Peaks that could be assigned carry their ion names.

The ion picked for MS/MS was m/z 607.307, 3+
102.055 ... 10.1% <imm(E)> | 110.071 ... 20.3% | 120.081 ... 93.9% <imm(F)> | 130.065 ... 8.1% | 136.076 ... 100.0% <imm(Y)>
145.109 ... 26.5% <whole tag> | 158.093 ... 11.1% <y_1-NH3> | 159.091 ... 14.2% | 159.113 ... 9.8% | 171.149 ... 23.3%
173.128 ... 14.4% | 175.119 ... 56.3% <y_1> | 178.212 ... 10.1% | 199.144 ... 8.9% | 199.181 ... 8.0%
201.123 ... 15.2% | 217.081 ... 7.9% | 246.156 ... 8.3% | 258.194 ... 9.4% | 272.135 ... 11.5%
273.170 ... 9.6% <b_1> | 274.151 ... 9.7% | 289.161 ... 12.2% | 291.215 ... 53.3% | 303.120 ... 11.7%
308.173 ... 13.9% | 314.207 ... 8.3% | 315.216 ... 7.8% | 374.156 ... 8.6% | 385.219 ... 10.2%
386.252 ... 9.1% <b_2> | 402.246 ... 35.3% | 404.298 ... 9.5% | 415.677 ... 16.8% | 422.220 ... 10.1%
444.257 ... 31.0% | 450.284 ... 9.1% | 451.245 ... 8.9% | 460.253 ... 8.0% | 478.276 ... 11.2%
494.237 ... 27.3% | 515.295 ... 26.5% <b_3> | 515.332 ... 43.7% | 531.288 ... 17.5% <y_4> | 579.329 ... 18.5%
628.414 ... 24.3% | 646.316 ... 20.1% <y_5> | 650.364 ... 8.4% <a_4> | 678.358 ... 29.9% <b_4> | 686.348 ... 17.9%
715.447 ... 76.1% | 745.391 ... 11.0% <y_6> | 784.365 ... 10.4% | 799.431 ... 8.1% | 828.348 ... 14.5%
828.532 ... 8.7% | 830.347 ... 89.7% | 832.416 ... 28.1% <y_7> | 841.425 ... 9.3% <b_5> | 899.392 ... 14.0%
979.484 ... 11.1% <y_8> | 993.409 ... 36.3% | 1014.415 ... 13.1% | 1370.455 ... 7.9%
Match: [iTRAQ4plex]-QIEYYFSVDNLER
Conf.: secure, 99%
Share of listed intensity explained: 36%
Backbone bonds with an ion: 10 of 12
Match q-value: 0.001
Protein: La-related protein 1 (Larp1, Q6ZQ58)
Taxon: Mus musculus
Order not shown by the fragments: N10-E12

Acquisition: Source species: Mus musculus. Cmtm4 knockout mice made by CRISPR-Cas9 show male infertility. Sperm proteins from pooled knockout and wild-type mice were compared by iTRAQ-labelled quantitative proteomics. Digested with trypsin. The peptides were measured on Q Exactive.